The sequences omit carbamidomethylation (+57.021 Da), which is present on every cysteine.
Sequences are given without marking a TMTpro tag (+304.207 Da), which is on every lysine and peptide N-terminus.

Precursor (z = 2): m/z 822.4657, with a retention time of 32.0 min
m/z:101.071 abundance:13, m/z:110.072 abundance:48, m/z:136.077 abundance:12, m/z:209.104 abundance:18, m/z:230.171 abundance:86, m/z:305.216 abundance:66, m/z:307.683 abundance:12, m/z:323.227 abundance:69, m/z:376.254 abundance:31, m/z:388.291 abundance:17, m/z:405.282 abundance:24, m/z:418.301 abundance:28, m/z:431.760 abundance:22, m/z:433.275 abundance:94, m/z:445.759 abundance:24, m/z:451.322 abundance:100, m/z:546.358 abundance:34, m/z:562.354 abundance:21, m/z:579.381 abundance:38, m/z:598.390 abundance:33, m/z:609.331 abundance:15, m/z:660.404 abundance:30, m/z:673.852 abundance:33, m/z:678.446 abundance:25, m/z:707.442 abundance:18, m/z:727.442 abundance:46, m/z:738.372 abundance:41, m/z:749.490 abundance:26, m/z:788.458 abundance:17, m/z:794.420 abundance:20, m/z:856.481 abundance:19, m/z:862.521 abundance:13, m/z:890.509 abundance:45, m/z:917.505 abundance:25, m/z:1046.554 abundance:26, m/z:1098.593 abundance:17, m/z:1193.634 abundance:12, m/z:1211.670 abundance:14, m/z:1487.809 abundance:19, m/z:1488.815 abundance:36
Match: QINQEEFK - confident
Error: -0.4 ppm; Explained intensity: 44%; Protein: Protein kinase C epsilon type (Prkce, P16054); Residues: 719-726; Taxon: Mus musculus; Observed mass: 1642.917 Da; Order not fixed by the main ion series: none
Fragment matches: 451.322 -> y1 +K | 598.390 -> y2 +F | 727.442 -> y3 +E | 856.481 -> y4 +E | 1098.593 -> y6 +NQ | 1211.670 -> y7 +I | 433.275 -> b1 +Q | 546.358 -> b2 +I | 660.404 -> b3 +N | 788.458 -> b4 +Q | 917.505 -> b5 +E | 1046.554 -> b6 +E | 1193.634 -> b7 +F | 405.282 -> a1 | 101.071 -> Q immonium | 305.216 -> cleaved tag

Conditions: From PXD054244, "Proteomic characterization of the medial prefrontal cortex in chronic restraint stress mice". The sample originates from Mus musculus. Sample conditions: material: medial prefrontal cortex. The protease here was trypsin. Spectrometer: Orbitrap Fusion Lumos.